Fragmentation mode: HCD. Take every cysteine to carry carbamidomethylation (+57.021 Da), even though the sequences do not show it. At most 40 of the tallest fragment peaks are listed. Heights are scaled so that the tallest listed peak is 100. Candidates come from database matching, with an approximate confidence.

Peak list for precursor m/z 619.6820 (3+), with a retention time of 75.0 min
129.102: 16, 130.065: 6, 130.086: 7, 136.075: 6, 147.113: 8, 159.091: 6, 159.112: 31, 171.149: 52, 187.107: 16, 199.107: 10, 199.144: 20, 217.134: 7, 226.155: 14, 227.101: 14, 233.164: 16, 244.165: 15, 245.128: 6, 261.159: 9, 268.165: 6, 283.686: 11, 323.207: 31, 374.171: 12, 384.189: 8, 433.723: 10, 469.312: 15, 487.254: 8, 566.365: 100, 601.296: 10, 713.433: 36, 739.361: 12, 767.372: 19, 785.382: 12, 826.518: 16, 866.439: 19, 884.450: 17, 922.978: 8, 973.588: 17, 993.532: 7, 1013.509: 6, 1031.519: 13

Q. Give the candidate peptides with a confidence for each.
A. {"PEFLGGPSVFLFPPKPK": "99%"}

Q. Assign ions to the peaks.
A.
566.365,y5
713.433,y6
159.112,internal SV-CO
323.207,internal PPK
866.439,b9-H2O
767.372,b8-H2O
884.450,b9
973.588,y8
187.107,internal SV
129.102,y1-H2O
233.164,internal FL-CO
826.518,y7
469.312,y4
244.165,y2
226.155,y2-H2O
227.101,b2
1031.519,b10
785.382,b8
374.171,b3
283.686,y5²⁺
199.107,a2
601.296,b6
261.159,internal FL
147.113,y1
487.254,b4
130.086,y1-NH3
217.134,internal FP-CO
245.128,internal FP
1013.509,b10-H2O

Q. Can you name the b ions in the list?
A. b2, b3, b4, b6, b8, b9 and b10.